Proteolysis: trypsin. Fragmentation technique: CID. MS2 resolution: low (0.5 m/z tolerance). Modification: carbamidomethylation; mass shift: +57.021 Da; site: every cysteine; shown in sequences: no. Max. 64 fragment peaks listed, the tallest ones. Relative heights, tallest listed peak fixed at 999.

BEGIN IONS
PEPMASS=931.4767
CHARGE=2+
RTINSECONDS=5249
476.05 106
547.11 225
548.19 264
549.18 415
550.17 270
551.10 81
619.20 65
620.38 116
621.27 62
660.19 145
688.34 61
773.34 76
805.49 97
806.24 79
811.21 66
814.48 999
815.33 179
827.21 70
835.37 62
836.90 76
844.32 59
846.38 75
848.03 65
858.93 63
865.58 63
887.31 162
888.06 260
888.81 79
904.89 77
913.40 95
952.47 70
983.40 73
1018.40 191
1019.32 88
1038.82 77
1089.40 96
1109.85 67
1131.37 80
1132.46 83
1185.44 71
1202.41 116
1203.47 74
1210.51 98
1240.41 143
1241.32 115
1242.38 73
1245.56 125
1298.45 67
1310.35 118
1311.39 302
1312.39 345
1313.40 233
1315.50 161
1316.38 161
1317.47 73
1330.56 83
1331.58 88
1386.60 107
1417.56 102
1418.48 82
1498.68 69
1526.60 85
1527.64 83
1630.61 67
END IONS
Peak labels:
476.05 y4
547.11 y5 +A
660.19 y6 +L
773.34 y7 +L
887.31 y8 +N
1018.40 y9 +M
1131.37 y10 +L
1245.56 y11 +N
1417.56 y13 +TA
814.48 y15 2+ +PL
844.32 b8
1089.40 b10 +MN
1202.41 b11 +L
1315.50 b12 +L
1386.60 b13 +A
1630.61 b15 +EN[Deamidated]
805.49 y15-H2O 2+
827.21 b8-NH3
1185.44 b11-NH3
1498.68 b14-NH3
1019.32 y9 13C
1203.47 b11 13C
1418.48 y13 13C
Assignment: FSPLTANLMNLLAEN[Deamidated]GR 90%
Mods: deamidation on N15
Calculated monoisotopic mass: 1860.9404 Da
Error: -0.8 ppm
Intensity explained: 40%
Cleavages seen: 11 of 16
Measured neutral mass: 1860.939 Da